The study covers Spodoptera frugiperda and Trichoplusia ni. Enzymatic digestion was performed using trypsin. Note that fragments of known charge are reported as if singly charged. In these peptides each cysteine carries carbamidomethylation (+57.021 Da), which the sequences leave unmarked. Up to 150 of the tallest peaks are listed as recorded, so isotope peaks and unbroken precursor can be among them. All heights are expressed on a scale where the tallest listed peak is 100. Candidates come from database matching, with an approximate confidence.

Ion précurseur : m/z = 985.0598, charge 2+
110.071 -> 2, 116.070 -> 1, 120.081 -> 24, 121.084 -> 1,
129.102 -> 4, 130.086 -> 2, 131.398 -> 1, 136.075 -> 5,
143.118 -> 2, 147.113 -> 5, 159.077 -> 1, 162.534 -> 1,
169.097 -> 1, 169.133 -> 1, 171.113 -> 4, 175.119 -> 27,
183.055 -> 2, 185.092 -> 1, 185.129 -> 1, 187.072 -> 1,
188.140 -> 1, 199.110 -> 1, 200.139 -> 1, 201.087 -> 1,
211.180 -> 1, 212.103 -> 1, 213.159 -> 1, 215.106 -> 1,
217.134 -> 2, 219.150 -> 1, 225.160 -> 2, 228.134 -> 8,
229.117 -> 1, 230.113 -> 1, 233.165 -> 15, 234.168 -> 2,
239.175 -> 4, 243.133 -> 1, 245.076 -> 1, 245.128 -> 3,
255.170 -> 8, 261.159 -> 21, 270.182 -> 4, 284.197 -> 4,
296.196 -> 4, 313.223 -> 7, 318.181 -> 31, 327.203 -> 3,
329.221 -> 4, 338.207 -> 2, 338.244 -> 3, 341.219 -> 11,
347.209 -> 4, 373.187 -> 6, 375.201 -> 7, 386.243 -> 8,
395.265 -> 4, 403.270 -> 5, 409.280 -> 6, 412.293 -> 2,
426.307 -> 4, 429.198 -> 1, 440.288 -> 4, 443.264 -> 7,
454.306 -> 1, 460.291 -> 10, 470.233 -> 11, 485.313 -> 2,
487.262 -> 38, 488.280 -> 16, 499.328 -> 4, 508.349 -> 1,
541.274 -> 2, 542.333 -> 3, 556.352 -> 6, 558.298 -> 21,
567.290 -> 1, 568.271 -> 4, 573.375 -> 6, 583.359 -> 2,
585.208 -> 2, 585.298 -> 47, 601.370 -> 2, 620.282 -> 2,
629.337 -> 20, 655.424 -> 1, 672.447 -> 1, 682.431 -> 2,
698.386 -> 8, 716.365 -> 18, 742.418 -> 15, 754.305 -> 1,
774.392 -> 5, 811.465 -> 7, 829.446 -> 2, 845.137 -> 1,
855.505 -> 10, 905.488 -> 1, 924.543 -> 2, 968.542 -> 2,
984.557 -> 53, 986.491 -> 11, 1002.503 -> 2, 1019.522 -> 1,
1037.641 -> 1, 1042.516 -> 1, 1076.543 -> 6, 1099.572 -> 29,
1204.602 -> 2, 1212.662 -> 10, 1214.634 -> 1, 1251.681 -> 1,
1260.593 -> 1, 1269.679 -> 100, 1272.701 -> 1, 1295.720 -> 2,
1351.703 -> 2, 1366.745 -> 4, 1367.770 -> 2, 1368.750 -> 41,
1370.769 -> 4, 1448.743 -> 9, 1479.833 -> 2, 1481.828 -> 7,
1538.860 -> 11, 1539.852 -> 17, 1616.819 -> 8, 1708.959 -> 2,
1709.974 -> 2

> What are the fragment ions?
120.081 imm(F)
121.084 imm(F) iso1
143.118 LG-CO internal
169.097 AP internal
171.113 LG internal
175.119 y1
185.092 PS internal
185.129 LA internal
213.159 LV internal
228.134 GLG internal
229.117 ID internal
233.165 a2
234.168 a2 iso1
243.133 EL internal
245.076 DE internal
261.159 b2
270.182 GLV internal
284.197 LGL internal
318.181 b3
327.203 GLVG internal
341.219 LGLG internal
373.187 y3-NH3
470.233 y4-NH3
487.262 y4
541.274 y5-NH3
558.298 y5
573.375 a6
583.359 b6-H2O
601.370 b6
629.337 y6
682.431 b7-H2O
742.418 y7
855.505 y8
1099.572 y10
1212.662 y11
1269.679 y12
1368.750 y13
1481.828 y14
1538.860 y15
1539.852 y15 iso1
1708.959 y17
1709.974 y17 iso1

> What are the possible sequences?
FLGLGLVGIDELLAAPSQR
ID confidence: 99%

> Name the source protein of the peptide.
Uncharacterized protein LOC118276813 isoform X1 (LOC118276813, A0A9R0EYB2, Spodoptera frugiperda), residues 477 to 495; the same sequence is also encoded elsewhere (other genes: 2).

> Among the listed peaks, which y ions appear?
y1, y4, y5, y6, y7, y8, y10, y11, y12, y13, y14, y15 and y17.

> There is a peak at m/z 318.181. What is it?
For m/z 318.181, the assignment is b3: the first 3 residues (FLG), charge 1+.